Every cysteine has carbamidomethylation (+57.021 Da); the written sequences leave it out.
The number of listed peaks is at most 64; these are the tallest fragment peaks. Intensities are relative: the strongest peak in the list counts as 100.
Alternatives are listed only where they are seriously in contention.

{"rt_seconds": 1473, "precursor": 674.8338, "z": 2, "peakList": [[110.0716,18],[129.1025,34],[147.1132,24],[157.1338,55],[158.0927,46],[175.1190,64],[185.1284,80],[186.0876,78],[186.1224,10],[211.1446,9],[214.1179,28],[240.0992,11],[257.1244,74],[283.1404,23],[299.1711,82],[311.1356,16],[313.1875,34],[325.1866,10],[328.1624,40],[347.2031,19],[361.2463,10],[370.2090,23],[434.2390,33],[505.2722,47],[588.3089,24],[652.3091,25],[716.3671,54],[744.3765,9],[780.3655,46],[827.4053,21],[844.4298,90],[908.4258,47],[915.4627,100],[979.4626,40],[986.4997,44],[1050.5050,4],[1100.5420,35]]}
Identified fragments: a2+ 157.1338, y1-NH3+ 158.0927, y1+ 175.1190, b2+ 185.1284, int(AN) 186.0876, int(QQ) 257.1244, b3+ 299.1711, int(AQQ) 328.1624, y3+ 347.2031, b4+ 370.2090, y4+ 434.2390, y5+ 505.2722, y6-CH4SO+ 588.3089, y6+ 652.3091, y7-CH4SO+ 716.3671, y7+ 780.3655, y8-CH4SO+ 844.4298, y8+ 908.4258, y9-CH4SO+ 915.4627, y9+ 979.4626, y10-CH4SO+ 986.4997, y10+ 1050.5050, y11-CH4SO+ 1100.5420
Proposed peptide: IANAAQQM[Oxidation]ASATR
Posterior probability: 99%
Other possibilities: n/a
Elemental formula: C53H93N19O20S
Calculated monoisotopic mass: 1347.6565 Da
Error: -2.6 ppm
Share of listed intensity explained: 82%
Cleavages seen: 10 of 12
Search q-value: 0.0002
Precursor neutral mass: 1347.653 Da
Order taken from the database: I1-A2, A11-T12

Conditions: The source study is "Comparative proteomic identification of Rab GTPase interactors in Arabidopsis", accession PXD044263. Species sampled: Arabidopsis thaliana. Sample details: strain: Col-0; material: roots; treatment: naphthyl acetic acid; dose: 5 µM; time: 3 days after treatment (17 days growth); medium: 0.3x Murashige and Skoog, 1% sucrose, liquid; extract: anti-GFP co-immunoprecipitation of crosslinked microsomes. The protease used was trypsin. These spectra were measured on Q Exactive.